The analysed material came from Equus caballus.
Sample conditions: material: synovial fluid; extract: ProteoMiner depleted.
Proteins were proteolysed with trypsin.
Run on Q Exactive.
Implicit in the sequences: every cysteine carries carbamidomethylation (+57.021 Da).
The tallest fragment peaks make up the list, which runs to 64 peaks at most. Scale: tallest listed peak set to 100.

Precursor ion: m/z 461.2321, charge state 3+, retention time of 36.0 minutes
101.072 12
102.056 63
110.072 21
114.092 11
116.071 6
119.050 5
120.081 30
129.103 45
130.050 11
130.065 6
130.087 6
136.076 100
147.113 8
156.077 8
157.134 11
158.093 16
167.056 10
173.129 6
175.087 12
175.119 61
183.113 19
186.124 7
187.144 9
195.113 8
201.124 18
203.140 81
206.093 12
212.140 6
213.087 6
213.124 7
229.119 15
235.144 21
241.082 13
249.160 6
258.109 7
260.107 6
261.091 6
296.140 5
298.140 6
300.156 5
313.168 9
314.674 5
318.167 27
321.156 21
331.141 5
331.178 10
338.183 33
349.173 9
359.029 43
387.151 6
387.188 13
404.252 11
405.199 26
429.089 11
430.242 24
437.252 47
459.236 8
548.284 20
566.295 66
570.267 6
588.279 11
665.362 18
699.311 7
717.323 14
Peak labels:
ion	m/z
imm Q	101.07
imm E	102.06
imm Y	136.08
y1-NH3+	158.09
y1+	175.12
b2-H2O+	313.17
y2-NH3+	321.16
b2+	331.18
y2+	338.18
QEE internal	387.15
y3+	437.25
b3+	459.24
y4-H2O+	548.28
y4+	566.30
b4-H2O+	570.27
b4+	588.28
y5+	665.36
b5-H2O+	699.31
b5+	717.32
Potential peptides:
1) KW[+15.9949]QEEVEVYR	75%
Measured neutral mass: 1380.674 Da